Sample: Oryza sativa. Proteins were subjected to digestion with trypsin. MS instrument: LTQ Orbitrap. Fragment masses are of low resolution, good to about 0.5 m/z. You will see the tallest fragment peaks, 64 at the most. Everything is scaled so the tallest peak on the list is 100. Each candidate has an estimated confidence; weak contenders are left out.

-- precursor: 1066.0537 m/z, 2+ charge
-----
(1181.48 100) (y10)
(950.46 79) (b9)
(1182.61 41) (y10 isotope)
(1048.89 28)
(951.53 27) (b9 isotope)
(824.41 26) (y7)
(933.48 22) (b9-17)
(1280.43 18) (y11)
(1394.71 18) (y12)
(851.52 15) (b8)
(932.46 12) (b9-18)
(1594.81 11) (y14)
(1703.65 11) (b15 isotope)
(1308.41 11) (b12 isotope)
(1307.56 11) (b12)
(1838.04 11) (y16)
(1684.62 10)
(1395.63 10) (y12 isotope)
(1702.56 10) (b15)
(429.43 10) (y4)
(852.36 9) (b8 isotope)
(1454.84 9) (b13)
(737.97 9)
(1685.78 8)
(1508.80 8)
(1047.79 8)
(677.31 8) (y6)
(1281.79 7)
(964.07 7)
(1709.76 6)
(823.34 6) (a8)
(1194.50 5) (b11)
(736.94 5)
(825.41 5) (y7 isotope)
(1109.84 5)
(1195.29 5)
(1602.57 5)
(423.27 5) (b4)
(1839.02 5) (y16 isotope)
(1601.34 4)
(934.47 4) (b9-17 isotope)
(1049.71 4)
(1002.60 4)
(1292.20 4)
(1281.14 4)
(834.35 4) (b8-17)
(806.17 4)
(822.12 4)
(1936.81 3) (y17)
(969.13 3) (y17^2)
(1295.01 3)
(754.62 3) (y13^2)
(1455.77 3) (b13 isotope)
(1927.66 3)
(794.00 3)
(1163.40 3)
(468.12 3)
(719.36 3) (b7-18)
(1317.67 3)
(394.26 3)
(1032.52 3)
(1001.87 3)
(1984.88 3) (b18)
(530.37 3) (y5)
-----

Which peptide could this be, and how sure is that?
GHVENSLNVPFLFFTPQGK, 99%

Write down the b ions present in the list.
b4, b8, b9, b11, b12, b13, b15 and b18.

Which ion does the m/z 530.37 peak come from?
m/z 530.37 is assigned as y5, that is, the last 5 residues (TPQGK), charge 1+.

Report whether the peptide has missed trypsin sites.
Zero missed sites.

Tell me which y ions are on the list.
y4, y5, y6, y7, y10, y11, y12, y13, y14, y16 and y17.